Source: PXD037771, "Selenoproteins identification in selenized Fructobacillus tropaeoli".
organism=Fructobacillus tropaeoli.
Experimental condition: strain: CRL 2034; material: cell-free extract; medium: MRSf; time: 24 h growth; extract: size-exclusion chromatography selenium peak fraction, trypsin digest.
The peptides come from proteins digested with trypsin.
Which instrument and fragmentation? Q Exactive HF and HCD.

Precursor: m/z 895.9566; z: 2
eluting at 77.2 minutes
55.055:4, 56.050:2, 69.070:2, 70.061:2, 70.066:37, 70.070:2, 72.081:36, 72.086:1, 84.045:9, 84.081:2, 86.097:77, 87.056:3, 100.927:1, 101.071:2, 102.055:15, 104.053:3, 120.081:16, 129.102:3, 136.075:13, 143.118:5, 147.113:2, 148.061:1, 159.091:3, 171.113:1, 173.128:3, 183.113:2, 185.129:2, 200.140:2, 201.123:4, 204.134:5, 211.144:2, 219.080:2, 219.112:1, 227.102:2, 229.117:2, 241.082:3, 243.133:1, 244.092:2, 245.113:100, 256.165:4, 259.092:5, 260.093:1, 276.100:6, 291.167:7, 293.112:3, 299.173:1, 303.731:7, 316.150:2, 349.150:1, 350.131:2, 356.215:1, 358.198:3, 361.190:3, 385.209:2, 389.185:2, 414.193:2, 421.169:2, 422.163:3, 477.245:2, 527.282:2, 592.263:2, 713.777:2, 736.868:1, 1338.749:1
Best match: SMGIYGQAIVDLANLPE (90%)
Modified residues: none; Chemical formula: C79H127N19O26S; Matched intensity: 75%; Bond coverage: 6 of 16; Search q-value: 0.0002; Taxon: Fructobacillus tropaeoli; Residues the ladder does not order: S1-M2, Y5-N14
Annotation: 148.061 -> y1 +E, 245.113 -> y2 +P, 358.198 -> y3 +L, 219.080 -> b2 +SM, 276.100 -> b3 +G, 389.185 -> b4 +I, 227.102 -> y2-H2O, 361.190 -> a4, 143.118 -> internal-GI-CO, 171.113 -> internal-GI, 185.129 -> internal-AI, 201.123 -> internal-DL-CO, 211.144 -> internal-LP, 229.117 -> internal-DL, 299.173 -> internal-LAN, 349.150 -> internal-YGQ, 70.066 -> immonium P, 72.081 -> immonium V, 84.045 -> immonium E-H2O, 86.097 -> immonium L/I, 87.056 -> immonium N, 101.071 -> immonium Q, 102.055 -> immonium E, 104.053 -> immonium M, 136.075 -> immonium Y